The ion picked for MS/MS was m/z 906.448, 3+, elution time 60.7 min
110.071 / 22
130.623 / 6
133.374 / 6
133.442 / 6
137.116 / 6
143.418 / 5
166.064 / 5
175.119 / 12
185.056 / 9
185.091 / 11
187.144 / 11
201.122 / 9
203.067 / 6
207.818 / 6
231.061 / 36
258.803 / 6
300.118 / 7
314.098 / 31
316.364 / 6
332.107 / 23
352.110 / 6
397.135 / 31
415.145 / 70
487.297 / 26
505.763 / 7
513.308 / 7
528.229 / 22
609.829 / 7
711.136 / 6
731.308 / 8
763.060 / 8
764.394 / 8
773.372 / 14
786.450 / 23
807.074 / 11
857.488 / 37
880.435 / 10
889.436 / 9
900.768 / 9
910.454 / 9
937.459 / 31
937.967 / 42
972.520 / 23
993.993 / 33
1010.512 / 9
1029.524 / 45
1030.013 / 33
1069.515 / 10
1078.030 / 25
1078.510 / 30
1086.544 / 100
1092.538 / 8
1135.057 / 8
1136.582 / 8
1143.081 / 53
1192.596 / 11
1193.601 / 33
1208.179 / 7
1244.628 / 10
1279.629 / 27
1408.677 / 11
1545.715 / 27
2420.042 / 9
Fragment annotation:
- 972.520: y9
- 1192.596: y11
- 1279.629: y12
- 1408.677: y13
- 1545.715: y14
- 773.372: y14(2+)
- 880.435: y16(2+)
- 937.459: y17(2+)
- 993.993: y18(2+)
- 1029.524: y19(2+)
- 1086.544: y20(2+)
- 1143.081: y21(2+)
- 1193.601: y22(2+)
- 231.061: b2
- 332.107: b3
- 731.308: b7
- 513.308: y4-NH3
- 1078.030: y20-NH3(2+)
- 314.098: b3-H2O
- 415.145: b4-H2O
- 528.229: b5-H2O
- 203.067: a2
- 900.768: p-NH3(3+)
- 110.071: immonium H
- 937.967: y17(2+) isotope
ID: DDTTLNALNTLHESGYDAGKALQ(deam)RL
Estimated probability: 0.90
Other contenders: none close
Modified residues: deamidation on Q23 | Molecular formula: C115H185N33O43 | Calculated mass: 2716.3304 Da | Explained intensity: 62% | Protein: Arginine-glutamic acid dipeptide repeats protein (RERE, Q9P2R6) | Organism: Homo sapiens | Neutral mass: 2716.322 Da

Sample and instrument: Species sampled: Homo sapiens. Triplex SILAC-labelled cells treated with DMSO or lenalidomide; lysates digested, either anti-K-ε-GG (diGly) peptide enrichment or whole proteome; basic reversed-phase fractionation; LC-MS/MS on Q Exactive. Experimental condition: extract: diGly (K-epsilon-GG) ubiquitin remnant enrichment; method: triplex SILAC (light/medium/heavy), basic reversed-phase fractionation, Q Exactive; silac mix: light DMSO, medium lenalidomide 1 uM, heavy lenalidomide 10 uM; fraction: 4. The experiment used HCD for fragmentation.